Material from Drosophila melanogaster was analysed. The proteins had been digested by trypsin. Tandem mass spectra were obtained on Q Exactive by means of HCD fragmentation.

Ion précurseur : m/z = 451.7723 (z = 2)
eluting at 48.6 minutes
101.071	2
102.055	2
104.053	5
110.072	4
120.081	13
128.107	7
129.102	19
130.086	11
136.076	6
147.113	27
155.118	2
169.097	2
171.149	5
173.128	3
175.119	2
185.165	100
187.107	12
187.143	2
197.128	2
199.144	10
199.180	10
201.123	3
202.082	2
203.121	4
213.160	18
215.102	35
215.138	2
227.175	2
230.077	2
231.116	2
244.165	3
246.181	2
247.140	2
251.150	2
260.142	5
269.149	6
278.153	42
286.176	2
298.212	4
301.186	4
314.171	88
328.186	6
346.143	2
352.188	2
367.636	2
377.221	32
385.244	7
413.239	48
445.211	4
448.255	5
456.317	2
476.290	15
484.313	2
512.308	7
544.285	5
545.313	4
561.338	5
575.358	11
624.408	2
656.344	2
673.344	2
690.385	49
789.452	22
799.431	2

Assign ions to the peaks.
  147.11 y(1) +K
  278.15 y(2) +M
  377.22 y(3) +V
  476.29 y(4) +V
  575.36 y(5) +V
  690.39 y(6) +D
  789.45 y(7) +V
  213.16 b(2) +IV
  328.19 b(3) +D
  129.10 y(1)-H2O
  130.09 y(1)-NH3
  260.14 y(2)-H2O
  185.17 a(2)
  171.15 int(VV-CO)
  187.11 int(VD-CO)
  199.14 int(VV)
  203.12 int(VM-CO)
  215.10 int(VD)
  231.12 int(VM)
  298.21 int(VVV)
  314.17 int(VDV)
  413.24 int(VDVV)
  104.05 immonium M

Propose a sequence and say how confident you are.
IVDVVVMK, 99%